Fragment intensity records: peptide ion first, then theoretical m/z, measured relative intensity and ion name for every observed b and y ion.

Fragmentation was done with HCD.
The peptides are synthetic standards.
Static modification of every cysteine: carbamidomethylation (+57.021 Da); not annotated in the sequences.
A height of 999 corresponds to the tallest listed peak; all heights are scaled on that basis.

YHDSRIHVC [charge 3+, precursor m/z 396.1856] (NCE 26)
179.048 999 y(1); 278.117 173 y(2);
301.130 306 b(2); 386.200 259 y(6)^2;
386.690 89 b(6)^2; 416.156 150 b(3);
443.714 250 y(7)^2; 455.220 831 b(7)^2;
504.754 90 b(8)^2; 512.243 617 y(8)^2;
772.374 155 b(6); 886.420 96 y(7)

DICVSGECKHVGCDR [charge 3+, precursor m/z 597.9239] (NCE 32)
175.119 145 y(1); 229.118 109 b(2);
372.166 31 y(6)^2; 389.149 222 b(3);
488.217 33 b(4); 507.198 213 y(4);
580.750 32 y(9)^2; 606.266 122 y(5);
609.261 222 y(10)^2; 652.777 999 y(11)^2;
702.311 429 y(12)^2; 743.325 195 y(6);
782.327 676 y(13)^2; 871.420 52 y(7);
1304.547 42 y(11)

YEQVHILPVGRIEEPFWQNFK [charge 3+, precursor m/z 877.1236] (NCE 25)
147.113 152 y(1); 293.113 119 b(2);
294.181 118 y(2); 408.224 161 y(3);
421.172 540 b(3); 520.240 190 b(4);
646.859 94 b(11)^2; 657.299 375 b(5);
767.922 193 b(13)^2; 770.383 379 b(6);
775.891 65 y(12)^2; 832.444 372 b(14)^2;
873.952 871 y(14)^2; 883.467 262 b(7);
930.494 882 y(15)^2; 954.504 271 b(16)^2;
966.483 201 y(7); 987.036 749 y(16)^2;
1047.544 198 b(17)^2; 1055.565 999 y(17)^2;
1095.526 121 y(8); 1105.099 270 y(18)^2;
1111.573 101 b(18)^2; 1168.595 143 b(19)^2;
1242.129 97 b(20)^2

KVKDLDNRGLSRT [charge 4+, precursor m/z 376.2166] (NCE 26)
120.066 8 y(1); 178.636 6 b(3)^2;
228.171 51 b(2); 236.150 31 b(4)^2;
238.645 3 y(4)^2; 276.167 5 y(2);
292.692 20 b(5)^2; 306.830 4 y(8)^3;
323.854 5 b(8)^3; 342.861 2 b(9)^3;
344.525 31 y(9)^3; 345.206 29 y(6)^2;
350.205 44 b(6)^2; 356.266 10 b(3);
363.199 135 y(3); 382.867 5 y(10)^3;
402.228 999 y(7)^2; 407.227 13 b(7)^2;
425.565 244 y(11)^3; 458.588 644 y(12)^3;
459.741 833 y(8)^2; 471.293 19 b(4);
476.283 17 y(4); 485.277 6 b(8)^2;
513.788 5 b(9)^2; 516.283 291 y(9)^2;
533.304 37 y(5); 573.797 446 y(10)^2;
637.844 104 y(11)^2

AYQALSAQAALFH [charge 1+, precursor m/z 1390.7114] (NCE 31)
156.077 937 y(1); 303.145 498 y(2);
363.166 480 b(3); 416.229 540 y(3);
434.203 982 b(4); 487.266 839 y(4);
547.287 618 b(5); 558.303 616 y(5);
634.320 330 b(6); 705.357 353 b(7);
757.399 539 y(7); 833.415 569 b(8);
844.431 595 y(8); 904.452 999 b(9);
975.489 833 b(10); 1088.573 352 b(11)

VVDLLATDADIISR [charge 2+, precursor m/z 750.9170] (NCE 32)
175.119 48 y(1); 199.144 168 b(2);
262.151 62 y(2); 314.171 745 b(3);
375.235 58 y(3); 427.255 212 b(4);
445.733 3 y(8)^2; 488.319 186 y(4);
540.339 46 b(5); 603.346 53 y(5);
611.376 19 b(6); 674.383 243 y(6);
712.424 5 b(7); 789.410 197 y(7);
827.451 3 b(8); 890.458 499 y(8);
961.495 999 y(9); 1013.515 4 b(10);
1074.579 416 y(10); 1187.663 79 y(11);
1302.690 245 y(12); 1401.758 9 y(13)

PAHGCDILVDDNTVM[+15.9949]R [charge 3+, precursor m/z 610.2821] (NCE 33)
169.097 55 b(2); 175.119 106 y(1);
306.156 56 b(3); 319.621 390 b(6)^2;
322.154 64 y(2); 363.178 26 b(4);
376.163 183 b(7)^2; 421.223 110 y(3);
432.705 78 b(8)^2; 483.221 12 y(8)^2;
522.270 99 y(4); 523.208 40 b(5);
539.753 14 b(10)^2; 539.763 14 y(9)^2;
597.266 13 b(11)^2; 636.313 144 y(5);
638.235 517 b(6); 751.319 999 b(7);
864.403 480 b(8); 866.367 477 y(7);
963.472 51 b(9); 965.436 216 y(8);
1078.499 49 b(10); 1078.520 49 y(9)

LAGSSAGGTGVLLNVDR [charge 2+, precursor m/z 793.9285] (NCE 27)
175.119 122 y(1); 185.128 203 b(2);
242.150 122 b(3); 290.146 145 y(2);
329.182 125 b(4); 389.214 105 y(3);
416.214 73 b(5); 487.251 109 b(6);
503.257 318 y(4); 544.273 53 b(7);
586.325 20 y(12)^2; 601.294 27 b(8);
616.341 292 y(5); 629.841 33 y(13)^2;
673.357 40 y(14)^2; 701.868 150 y(15)^2;
729.425 460 y(6); 737.386 103 y(16)^2;
759.363 25 b(10); 828.494 80 y(7);
858.432 66 b(11); 885.515 413 y(8);
971.516 53 b(12); 986.563 216 y(9);
1043.584 373 y(10); 1084.600 54 b(13);
1100.606 999 y(11); 1171.643 401 y(12);
1258.675 297 y(13); 1297.711 26 b(15);
1345.707 62 y(14); 1402.729 139 y(15)

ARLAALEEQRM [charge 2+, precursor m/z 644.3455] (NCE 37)
150.058 244 y(1); 228.146 271 b(2);
306.159 106 y(2); 412.267 115 b(4);
434.218 910 y(3); 483.304 302 b(5);
563.261 333 y(4); 569.820 196 b(10)^2;
596.388 547 b(6); 692.303 208 y(5);
725.430 999 b(7); 805.387 407 y(6);
854.473 827 b(8); 876.424 697 y(7);
947.461 722 y(8); 982.532 181 b(9);
1060.546 801 y(9)

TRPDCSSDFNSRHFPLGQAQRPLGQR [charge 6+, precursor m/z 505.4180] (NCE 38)
175.119 358 y(1); 258.156 323 b(2);
315.637 77 b(5)^2; 360.199 102 y(3);
427.751 69 y(7)^2; 440.921 91 y(12)^3;
463.270 250 y(8)^2; 470.236 592 b(4);
527.299 167 y(9)^2; 555.810 921 y(10)^2;
570.336 273 y(5); 612.352 441 y(11)^2;
630.266 90 b(5); 654.689 119 y(17)^3;
660.878 999 y(12)^2; 703.712 129 y(18)^3;
712.305 86 b(12)^2; 742.054 112 y(19)^3;
771.065 102 y(20)^3; 802.942 73 y(14)^2

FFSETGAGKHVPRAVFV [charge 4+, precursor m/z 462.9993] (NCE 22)
118.086 318 y(1); 265.155 102 y(2);
295.144 279 b(2); 344.711 47 y(6)^2;
354.838 16 b(10)^3; 382.176 30 b(3);
387.861 15 b(11)^3; 394.245 14 y(7)^2;
413.244 16 y(12)^3; 446.926 47 y(13)^3;
462.774 286 y(8)^2; 489.940 10 y(14)^3;
511.219 24 b(4); 518.951 759 y(15)^3;
528.948 498 b(15)^3; 531.754 90 b(10)^2;
555.333 51 y(10)^2; 567.974 406 y(16)^3;
577.970 999 b(16)^3; 581.288 49 b(11)^2;
590.851 38 y(11)^2; 591.361 34 y(5);
619.362 127 y(12)^2; 669.886 207 y(13)^2;
688.414 201 y(6); 734.407 44 y(14)^2;
777.923 40 y(15)^2; 787.482 8 y(7);
792.918 257 b(15)^2

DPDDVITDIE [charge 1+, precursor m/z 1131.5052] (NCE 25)
213.087 15 b(2); 261.145 26 y(2);
328.114 79 b(3); 443.141 276 b(4);
477.219 29 y(4); 542.209 999 b(5);
590.303 87 y(5); 655.293 864 b(6);
756.341 353 b(7); 871.368 603 b(8);
984.452 585 b(9)

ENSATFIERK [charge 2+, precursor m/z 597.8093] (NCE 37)
147.113 88 y(1); 244.093 252 b(2);
303.214 325 y(2); 331.125 118 b(3);
346.708 47 y(5)^2; 397.232 108 y(6)^2;
402.162 20 b(4); 432.257 338 y(3);
432.751 41 y(7)^2; 476.267 41 y(8)^2;
503.210 9 b(5); 533.288 38 y(9)^2;
545.341 628 y(4); 692.409 778 y(5);
793.457 999 y(6); 864.494 358 y(7);
892.405 17 b(8); 951.526 502 y(8);
1048.506 19 b(9); 1065.569 32 y(9)